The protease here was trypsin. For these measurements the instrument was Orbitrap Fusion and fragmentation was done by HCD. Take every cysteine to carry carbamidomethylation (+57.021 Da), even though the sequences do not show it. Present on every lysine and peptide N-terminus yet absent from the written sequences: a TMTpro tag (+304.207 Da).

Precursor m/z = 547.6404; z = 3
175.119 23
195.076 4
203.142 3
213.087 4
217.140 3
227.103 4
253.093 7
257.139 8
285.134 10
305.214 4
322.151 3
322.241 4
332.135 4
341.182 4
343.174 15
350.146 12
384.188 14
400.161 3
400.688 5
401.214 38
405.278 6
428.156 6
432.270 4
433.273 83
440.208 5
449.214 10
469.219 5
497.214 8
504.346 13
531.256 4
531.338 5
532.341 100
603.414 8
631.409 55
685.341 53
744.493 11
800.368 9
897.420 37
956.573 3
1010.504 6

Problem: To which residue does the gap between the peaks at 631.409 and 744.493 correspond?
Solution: Gap: 113.084 | Match: leucine or isoleucine (L/I) | Residue mass: 113.084

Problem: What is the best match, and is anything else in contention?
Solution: QVVLPDHFPER (prob. 0.99)

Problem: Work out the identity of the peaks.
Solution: 175.12 is y1; 401.21 is y3; 685.34 is y5; 343.17 is y5^2; 800.37 is y6; 400.69 is y6^2; 897.42 is y7; 449.21 is y7^2; 1010.50 is y8; 433.27 is b1; 532.34 is b2; 631.41 is b3; 744.49 is b4; 956.57 is b6; 384.19 is y3-17; 531.26 is y4-17; 440.21 is y7-18^2; 405.28 is a1; 504.35 is a2; 603.41 is a3; 213.09 is internal-PD; 227.10 is internal-PE; 253.09 is internal-DH; 257.14 is internal-HF-28; 285.13 is internal-HF; 350.15 is internal-PDH; 400.16 is internal-DHF; 497.21 is internal-PDHF; 305.21 is whole tag

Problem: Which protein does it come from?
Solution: Potassium channel tetramerization domain containing 16 (Kctd16, A0ABK0M5I7), residues 93 to 103.